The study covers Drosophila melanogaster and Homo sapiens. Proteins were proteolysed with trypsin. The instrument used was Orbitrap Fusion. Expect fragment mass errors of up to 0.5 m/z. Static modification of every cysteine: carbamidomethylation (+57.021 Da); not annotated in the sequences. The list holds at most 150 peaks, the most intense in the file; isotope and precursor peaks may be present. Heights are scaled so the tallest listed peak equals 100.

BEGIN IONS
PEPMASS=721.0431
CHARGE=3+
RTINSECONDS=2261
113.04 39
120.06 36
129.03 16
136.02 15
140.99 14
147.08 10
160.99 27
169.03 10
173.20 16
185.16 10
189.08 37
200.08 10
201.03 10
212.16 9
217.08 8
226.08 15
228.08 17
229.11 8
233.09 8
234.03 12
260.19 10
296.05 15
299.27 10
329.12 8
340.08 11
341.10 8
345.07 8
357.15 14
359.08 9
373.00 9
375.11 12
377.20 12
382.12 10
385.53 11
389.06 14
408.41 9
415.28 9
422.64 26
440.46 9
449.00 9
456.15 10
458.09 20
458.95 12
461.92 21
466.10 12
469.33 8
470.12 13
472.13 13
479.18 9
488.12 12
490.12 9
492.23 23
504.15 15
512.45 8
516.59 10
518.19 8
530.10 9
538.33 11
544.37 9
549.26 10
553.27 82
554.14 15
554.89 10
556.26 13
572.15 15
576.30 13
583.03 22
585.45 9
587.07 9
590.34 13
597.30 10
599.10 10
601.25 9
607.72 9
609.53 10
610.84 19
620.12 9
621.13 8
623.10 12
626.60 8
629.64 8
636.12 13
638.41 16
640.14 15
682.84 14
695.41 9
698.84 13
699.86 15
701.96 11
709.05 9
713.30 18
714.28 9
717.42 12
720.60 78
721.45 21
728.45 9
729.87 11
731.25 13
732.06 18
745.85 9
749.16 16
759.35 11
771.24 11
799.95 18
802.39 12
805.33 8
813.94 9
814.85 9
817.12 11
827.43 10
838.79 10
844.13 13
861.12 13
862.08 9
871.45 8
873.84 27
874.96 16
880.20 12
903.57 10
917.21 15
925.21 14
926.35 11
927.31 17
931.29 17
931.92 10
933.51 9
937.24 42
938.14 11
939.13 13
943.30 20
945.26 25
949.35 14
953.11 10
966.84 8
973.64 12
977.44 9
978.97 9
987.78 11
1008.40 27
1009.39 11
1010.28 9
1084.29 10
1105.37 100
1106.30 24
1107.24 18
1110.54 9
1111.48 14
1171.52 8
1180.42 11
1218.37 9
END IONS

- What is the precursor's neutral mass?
  In daltons, 2160.107, from (m/z − 1.00728) × 3.

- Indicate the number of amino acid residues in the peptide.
  Its length is 19 residues.

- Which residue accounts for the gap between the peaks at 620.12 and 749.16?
  With a residue mass of 129.04, glutamate (E) matches the gap of 129.04.

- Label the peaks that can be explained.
  120.06 (imm F), 329.12 (a3), 357.15 (b3), 469.33 (y8(2+)), 470.12 (b4), 492.23 (y4), 553.27 (y10(2+)), 620.12 (y5), 731.25 (b6 or y6-H2O), 749.16 (y6), 771.24 (b14(2+)), 880.20 (y7), 937.24 (y8), 938.14 (y8+i), 943.30 (b8), 1008.40 (y9), 1009.39 (y9+i), 1105.37 (y10), 1106.30 (y10+i), 1218.37 (y11)

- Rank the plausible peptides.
  QLDLTCLVLPAGMEQGFLR, probability 99%

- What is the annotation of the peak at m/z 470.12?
  The peak at m/z 470.12 comes from b4, that is, the first 4 residues (QLDL), charge 1+.

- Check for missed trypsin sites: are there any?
  Missed sites: 0.

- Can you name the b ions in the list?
  b3, b4, b8 and b14.

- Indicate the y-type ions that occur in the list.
  y4, y5, y6, y7, y8, y9, y10 and y11.